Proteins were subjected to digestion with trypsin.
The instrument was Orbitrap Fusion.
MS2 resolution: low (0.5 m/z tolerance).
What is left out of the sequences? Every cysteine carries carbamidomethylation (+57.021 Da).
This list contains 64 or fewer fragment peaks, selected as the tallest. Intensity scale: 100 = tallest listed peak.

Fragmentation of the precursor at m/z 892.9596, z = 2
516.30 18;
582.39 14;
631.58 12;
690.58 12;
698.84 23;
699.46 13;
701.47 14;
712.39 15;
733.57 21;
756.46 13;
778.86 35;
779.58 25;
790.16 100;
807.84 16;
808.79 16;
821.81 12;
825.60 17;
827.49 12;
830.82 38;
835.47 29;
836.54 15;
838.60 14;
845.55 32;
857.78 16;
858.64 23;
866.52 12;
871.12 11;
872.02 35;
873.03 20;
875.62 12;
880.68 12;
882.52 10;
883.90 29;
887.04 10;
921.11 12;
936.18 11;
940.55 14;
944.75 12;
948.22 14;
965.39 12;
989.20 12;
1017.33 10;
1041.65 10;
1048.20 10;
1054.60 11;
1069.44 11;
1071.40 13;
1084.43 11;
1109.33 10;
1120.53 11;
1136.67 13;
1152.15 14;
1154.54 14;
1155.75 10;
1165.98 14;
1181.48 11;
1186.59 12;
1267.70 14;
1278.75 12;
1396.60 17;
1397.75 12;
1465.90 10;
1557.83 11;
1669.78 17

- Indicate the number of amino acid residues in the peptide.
  Its length is 16 residues.

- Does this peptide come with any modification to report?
  No modifications to list.

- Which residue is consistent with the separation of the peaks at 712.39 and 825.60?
  Spacing 113.21 -> leucine or isoleucine (L/I), residue mass 113.08.

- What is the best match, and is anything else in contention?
  ENVAGQILDTILECLP - 0.99

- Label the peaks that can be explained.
  631.58 y5 | 845.55 y7 | 1186.59 y10 | 712.39 b7 | 825.60 b8 | 940.55 b9 | 1041.65 b10 | 1154.54 b11 | 1267.70 b12 | 1396.60 b13 | 1669.78 b15 | 827.49 y7-H2O | 582.39 b6-NH3 | 1136.67 b11-H2O | 883.90 prec-H2O²⁺ | 1397.75 b13+i

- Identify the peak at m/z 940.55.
  m/z 940.55: b9, the first 9 residues (ENVAGQILD), charge 1+.

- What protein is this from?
  Coenzyme A biosynthesis bifunctional protein CoaBC (coaBC, A0AAC9QX68), residues 383 to 398.